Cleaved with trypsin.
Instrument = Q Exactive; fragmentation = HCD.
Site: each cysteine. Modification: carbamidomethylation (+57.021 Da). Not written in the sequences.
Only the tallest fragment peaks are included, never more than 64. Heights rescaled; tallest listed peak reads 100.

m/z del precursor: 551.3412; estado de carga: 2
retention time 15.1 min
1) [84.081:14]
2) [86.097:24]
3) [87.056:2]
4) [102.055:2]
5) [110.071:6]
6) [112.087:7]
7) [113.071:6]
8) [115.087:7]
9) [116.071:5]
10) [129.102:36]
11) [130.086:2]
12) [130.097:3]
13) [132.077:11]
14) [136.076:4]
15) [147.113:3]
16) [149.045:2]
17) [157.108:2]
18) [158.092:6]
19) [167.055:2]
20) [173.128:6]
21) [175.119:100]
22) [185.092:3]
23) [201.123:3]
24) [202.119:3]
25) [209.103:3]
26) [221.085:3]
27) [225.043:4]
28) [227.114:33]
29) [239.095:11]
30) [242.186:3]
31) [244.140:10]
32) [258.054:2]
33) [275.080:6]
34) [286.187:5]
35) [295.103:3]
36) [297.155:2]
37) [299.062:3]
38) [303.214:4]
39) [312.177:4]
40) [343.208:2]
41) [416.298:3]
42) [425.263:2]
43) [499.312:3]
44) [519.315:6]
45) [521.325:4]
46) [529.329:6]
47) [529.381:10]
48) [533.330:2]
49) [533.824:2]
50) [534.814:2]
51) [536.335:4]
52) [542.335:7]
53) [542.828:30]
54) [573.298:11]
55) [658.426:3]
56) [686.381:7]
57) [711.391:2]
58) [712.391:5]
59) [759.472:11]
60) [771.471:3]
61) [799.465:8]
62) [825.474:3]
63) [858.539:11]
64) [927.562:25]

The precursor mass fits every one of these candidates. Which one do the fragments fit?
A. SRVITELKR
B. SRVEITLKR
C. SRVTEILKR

The answer is SRVTEILKR, option C. Compare the matched b and y ions: 10 for A, 10 for B and 13 for C.

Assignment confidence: 99%
Interpreted peaks:
175.119: y1
303.214: y2
416.298: y3
529.381: y4
658.426: y5
759.472: y6
858.539: y7
244.140: b2
343.208: b3
573.298: b5
686.381: b6
799.465: b7
927.562: b8
157.108: y1-H2O
158.092: y1-NH3
286.187: y2-NH3
499.312: y8-NH3^2
227.114: b2-NH3
771.471: a7
542.335: prec-H2O^2
542.828: prec-NH3^2
173.128: internal-VT-CO
201.123: internal-VT
242.186: internal-LK
84.081: immonium K-NH3
86.097: immonium L/I
102.055: immonium E
112.087: immonium R-NH3